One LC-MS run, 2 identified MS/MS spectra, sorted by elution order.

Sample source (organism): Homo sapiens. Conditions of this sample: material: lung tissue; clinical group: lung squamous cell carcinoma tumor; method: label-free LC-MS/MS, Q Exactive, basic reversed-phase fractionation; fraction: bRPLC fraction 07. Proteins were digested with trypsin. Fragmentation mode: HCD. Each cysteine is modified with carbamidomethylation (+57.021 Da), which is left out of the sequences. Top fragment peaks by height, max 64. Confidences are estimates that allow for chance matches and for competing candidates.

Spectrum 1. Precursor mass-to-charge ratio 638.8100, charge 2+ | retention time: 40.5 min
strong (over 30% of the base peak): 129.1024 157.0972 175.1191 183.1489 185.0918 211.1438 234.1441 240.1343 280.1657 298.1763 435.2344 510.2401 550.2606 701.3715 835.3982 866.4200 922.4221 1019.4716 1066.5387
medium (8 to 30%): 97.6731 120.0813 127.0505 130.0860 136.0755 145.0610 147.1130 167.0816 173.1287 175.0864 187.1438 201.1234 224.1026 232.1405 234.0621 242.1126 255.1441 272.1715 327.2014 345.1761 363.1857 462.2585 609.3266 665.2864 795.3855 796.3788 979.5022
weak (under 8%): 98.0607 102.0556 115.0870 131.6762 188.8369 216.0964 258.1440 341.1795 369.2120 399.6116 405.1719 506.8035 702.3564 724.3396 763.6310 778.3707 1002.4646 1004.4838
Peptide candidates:
1. (carb)-TLPSGLDDYPR | 0.99
Interpreted peaks:
immonium Y 136.0755
b(1) 145.0610
y(1) 175.1191
internal-PSG-H2O 224.1026
b(2)-H2O 240.1343
internal-PSG 242.1126
y(2)-NH3 255.1441
b(2) 258.1440
y(2) 272.1715
internal-LPS-H2O 280.1657
internal-LPS 298.1763
a(3) 327.2014
y(3) 435.2344
y(9)²⁺ 510.2401
y(4) 550.2606
y(5) 665.2864
y(6) 778.3707
y(7) 835.3982
y(8) 922.4221
y(9) 1019.4716

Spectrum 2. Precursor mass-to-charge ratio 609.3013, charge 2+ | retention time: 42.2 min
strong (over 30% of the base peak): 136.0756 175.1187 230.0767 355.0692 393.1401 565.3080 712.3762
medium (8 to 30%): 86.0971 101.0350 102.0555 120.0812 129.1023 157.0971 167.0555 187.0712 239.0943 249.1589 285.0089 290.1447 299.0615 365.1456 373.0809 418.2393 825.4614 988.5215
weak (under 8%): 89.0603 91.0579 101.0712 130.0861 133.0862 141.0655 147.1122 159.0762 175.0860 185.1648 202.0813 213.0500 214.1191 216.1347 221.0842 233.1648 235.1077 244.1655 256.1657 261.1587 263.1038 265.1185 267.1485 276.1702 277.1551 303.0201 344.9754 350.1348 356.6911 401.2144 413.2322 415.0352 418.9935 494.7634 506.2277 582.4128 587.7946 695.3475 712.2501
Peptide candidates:
1. (carb)-GEYLFFKDR | 0.99
Interpreted peaks:
immonium L/I 86.0971
b(1) 101.0350
immonium E 102.0555
immonium F 120.0812
immonium Y 136.0756
y(1) 175.1187
a(2) 202.0813
b(2) 230.0767
internal-LF-CO 233.1648
internal-YL-CO 249.1589
internal-LF 261.1587
internal-FK 276.1702
internal-YL 277.1551
y(2) 290.1447
y(5)²⁺ 356.6911
a(3) 365.1456
b(3) 393.1401
y(3)-NH3 401.2144
y(6)²⁺ 413.2322
y(3) 418.2393
y(7)²⁺ 494.7634
b(4) 506.2277
y(4) 565.3080
y(5)-NH3 695.3475
y(5) 712.3762
y(6) 825.4614
y(7) 988.5215